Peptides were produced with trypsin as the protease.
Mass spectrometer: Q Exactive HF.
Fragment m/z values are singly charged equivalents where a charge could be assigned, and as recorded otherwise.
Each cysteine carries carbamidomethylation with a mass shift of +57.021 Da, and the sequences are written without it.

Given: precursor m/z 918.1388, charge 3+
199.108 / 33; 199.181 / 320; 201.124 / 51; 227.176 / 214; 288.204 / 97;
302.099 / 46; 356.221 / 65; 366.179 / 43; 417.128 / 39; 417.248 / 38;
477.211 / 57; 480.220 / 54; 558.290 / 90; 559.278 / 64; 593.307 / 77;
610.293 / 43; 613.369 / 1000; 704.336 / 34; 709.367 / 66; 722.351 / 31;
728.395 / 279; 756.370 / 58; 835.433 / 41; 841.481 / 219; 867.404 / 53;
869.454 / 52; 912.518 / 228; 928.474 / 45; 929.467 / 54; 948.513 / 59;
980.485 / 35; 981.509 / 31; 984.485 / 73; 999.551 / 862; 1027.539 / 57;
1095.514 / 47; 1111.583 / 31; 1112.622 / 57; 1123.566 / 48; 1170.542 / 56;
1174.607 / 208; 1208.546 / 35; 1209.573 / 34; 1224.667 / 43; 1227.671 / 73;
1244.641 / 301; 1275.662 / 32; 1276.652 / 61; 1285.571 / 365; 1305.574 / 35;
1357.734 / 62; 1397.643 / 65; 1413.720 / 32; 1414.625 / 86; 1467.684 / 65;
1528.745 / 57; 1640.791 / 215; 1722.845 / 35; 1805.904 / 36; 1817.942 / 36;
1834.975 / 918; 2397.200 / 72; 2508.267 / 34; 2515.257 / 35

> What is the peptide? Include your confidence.
LIEPTSGHIYLDGEDISAIDPVELR (very high)

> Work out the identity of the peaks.
199.108 = int PT; 199.181 = a2; 201.124 = int IS; 227.176 = b2; 288.204 = y2; 302.099 = int DGE; 356.221 = b3; 417.128 = int DGED; 417.248 = y3; 480.220 = int PTSGH; 593.307 = int PTSGHI; 613.369 = y5; 728.395 = y6; 756.370 = y14-NH3²⁺; 835.433 = b8; 841.481 = y7; 912.518 = y8; 948.513 = b9; 999.551 = y9; 1111.583 = b10; 1224.667 = b11; 1227.671 = y11; 1413.720 = y13; 1528.745 = y14; 1640.791 = b15; 2397.200 = y22